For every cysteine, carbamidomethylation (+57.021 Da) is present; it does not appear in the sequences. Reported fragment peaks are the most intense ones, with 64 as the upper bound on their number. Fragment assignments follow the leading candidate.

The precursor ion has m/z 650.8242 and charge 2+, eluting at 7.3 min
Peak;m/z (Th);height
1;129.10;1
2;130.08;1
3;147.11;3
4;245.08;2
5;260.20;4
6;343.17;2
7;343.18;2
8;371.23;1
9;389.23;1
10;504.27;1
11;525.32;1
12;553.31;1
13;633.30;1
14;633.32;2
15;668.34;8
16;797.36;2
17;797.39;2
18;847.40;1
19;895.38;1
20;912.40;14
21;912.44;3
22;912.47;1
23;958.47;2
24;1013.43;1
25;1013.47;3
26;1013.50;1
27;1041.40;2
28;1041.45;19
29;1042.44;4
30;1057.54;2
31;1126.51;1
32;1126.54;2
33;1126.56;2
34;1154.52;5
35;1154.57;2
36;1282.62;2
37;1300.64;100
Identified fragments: p 1300.64; b9 1041.45; b8 912.40; b6 668.34; b10 1154.52; y2 260.20; y1 147.11; b3 343.17; y5 633.32; b7 797.36; y8 958.47; y10-H2O 1126.54; y3-H2O 371.23; y1-H2O 129.10; b5 553.31; y4 504.27; y1-NH3 130.08; b8-NH3 895.38; y3 389.23
Candidate sequences:
  RGEPLDEDEIK, probability 99%
Modifications: none
Chemical formula: C54H89N15O22
Precursor mass error: +2.4 ppm
Share of listed intensity explained: 84%
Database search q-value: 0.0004
Observed mass: 1299.634 Da

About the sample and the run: The material is from Strongyloides stercoralis. Sample details: material: infective third-stage larvae (iL3); time: 3 days agar plate culture; extract: RapiGest SF in TEAB lysate, tryptic digest. Protein digestion was performed with trypsin. Run on TripleTOF 5600.